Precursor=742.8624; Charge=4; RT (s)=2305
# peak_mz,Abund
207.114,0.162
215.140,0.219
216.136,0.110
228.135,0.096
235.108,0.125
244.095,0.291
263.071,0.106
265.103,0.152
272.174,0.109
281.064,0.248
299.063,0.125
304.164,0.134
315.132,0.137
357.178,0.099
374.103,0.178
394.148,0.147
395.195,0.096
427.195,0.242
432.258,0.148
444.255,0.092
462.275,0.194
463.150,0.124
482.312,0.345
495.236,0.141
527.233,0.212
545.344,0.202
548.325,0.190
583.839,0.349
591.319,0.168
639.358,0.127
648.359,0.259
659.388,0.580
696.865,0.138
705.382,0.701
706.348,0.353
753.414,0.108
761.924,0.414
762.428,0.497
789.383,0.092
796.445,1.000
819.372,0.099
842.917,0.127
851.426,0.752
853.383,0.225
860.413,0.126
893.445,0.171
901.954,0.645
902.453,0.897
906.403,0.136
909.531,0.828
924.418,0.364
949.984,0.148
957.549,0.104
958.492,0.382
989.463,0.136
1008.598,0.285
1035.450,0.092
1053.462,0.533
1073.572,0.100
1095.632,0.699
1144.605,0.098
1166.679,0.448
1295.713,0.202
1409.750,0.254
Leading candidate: FSKVEDM(ox)AELTC(triox)LNEASVLHNLRER
Confidence: outside chance
Peak assignments: 207.114 is a2 | 235.108 is b2 | 304.164 is y2 | 315.132 is int. NEA | 357.178 is int. LNE | 427.195 is b7++ | 462.275 is b4 | 463.150 is int. EDM(ox)A | 527.233 is b9++ | 591.319 is b5 | 706.348 is b6 | 789.383 is b7-CH4SO | 842.917 is y14-NH3++ | 851.426 is y14++ | 853.383 is b7 | 893.445 is y15-NH3++ | 901.954 is y15++ | 902.453 is y15++ iso1 | 906.403 is b8-H2O | 924.418 is b8 | 949.984 is y16-NH3++ | 958.492 is y16++ | 989.463 is b9-CH4SO | 1035.450 is b9-H2O | 1053.462 is b9

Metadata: The sample is from Homo sapiens. Sample conditions: material: primary hepatic stellate cells; treatment: vehicle (PBS); time: 2 h; extract: anti-His tag co-immunoprecipitation. Protease for the digest: trypsin. Acquisition: HCD on Orbitrap Fusion.